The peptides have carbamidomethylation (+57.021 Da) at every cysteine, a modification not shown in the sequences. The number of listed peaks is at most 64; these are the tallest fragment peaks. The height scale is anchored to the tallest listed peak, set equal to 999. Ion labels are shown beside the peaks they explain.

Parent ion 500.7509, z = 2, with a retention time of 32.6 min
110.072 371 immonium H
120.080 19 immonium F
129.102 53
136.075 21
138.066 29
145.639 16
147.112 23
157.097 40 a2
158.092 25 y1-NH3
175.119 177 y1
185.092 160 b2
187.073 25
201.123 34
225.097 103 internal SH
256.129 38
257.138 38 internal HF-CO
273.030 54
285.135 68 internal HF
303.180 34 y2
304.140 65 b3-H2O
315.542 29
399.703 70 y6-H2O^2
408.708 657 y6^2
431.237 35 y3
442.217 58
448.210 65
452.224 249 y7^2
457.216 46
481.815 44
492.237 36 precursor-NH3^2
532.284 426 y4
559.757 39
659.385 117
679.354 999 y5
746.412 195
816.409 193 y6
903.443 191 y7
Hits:
1) PSHFTQQR (near certain, 99%)
Modified residues: none; Theoretical neutral mass: 999.4886 Da; Error: -1.4 ppm; Source protein: E3 ubiquitin-protein ligase HUWE1 (HUWE1, Q7Z6Z7); Location: 3348-3355

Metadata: This one is from Homo sapiens. Fragmentation by HCD.